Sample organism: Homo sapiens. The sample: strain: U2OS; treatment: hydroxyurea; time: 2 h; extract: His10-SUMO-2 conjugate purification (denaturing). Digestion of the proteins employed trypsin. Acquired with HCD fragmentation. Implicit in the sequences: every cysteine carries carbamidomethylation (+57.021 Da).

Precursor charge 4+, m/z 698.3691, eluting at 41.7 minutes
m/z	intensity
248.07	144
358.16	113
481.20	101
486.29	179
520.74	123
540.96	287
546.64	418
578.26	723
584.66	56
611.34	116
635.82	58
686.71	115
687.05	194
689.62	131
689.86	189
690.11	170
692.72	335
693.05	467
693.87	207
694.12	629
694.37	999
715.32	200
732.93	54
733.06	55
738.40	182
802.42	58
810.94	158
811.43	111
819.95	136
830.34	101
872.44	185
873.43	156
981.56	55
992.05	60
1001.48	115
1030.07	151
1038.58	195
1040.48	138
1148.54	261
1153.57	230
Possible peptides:
1. QSAYLLGRHRRIADIPIDHPSCSK (90%)
Modifications: only the fixed ones
Source protein: Smad nuclear-interacting protein 1 (SNIP1, Q8TAD8)
Neutral mass: 2789.447 Da
Residues whose order the peaks leave open: Q1-D14, P16-I17, S21-K24
Peak annotations:
694.37  prec-NH3 4+ M+1
578.26  y5
694.12  prec-NH3 4+
693.05  b18 3+ M+1
546.64  b14 3+
692.72  b18 3+
1153.57  y10
693.87  prec-H2O 4+
715.32  y6
1038.58  b18 2+
738.40  b19 3+
810.94  b14-NH3 2+
1030.07  b18-NH3 2+
248.07  int SC
1040.48  y9
520.74  y9 2+
358.16  y6 2+
830.34  y7
481.20  y4